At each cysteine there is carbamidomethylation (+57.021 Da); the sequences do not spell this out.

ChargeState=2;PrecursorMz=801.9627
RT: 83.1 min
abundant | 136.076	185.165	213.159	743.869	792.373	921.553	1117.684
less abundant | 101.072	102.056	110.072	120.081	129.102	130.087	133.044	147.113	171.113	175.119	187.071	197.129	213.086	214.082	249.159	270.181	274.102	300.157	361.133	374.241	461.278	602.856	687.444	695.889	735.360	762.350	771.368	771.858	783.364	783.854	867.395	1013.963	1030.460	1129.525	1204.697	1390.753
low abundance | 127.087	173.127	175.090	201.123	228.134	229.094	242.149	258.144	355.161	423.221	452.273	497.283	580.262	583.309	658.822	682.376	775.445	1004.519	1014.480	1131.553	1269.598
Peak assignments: y1 +K = 147.113, y3 +NL = 374.241, y6 +TVL = 687.444, y8 +PH = 921.553, y8++ = 461.278, y10 +PV = 1117.684, y11 +S = 1204.697, y11++ = 602.856, y13 +GE = 1390.753, y13++ = 695.889, b2 +VL = 213.159, b3 +G = 270.181, b6 +ESP = 583.309, b7 +V = 682.376, y1-H2O = 129.102, y1-NH3 = 130.087, y8-H2O++ = 452.273, a2 = 185.165, int LG = 171.113, int TV-CO = 173.127, int GE = 187.071, int PV = 197.129, int TV = 201.123, int LN = 228.134, int GES = 274.102, int LGE = 300.157, immonium E = 102.056, immonium H = 110.072
What it could be:
1. VLGESPVPHTVLNLK - 99%
Elemental formula: C73H123N19O21
Theoretical neutral mass: 1601.9141 Da
Explained intensity: 53%
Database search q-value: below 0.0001
Species: Homo sapiens

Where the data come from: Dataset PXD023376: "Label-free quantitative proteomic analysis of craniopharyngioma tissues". Organism(s): Homo sapiens. Recorded for this sample: material: tumor tissue; clinical group: papillary craniopharyngioma. Cleaved with trypsin. Spectra were acquired by HCD fragmentation; the instrument was Q Exactive Plus.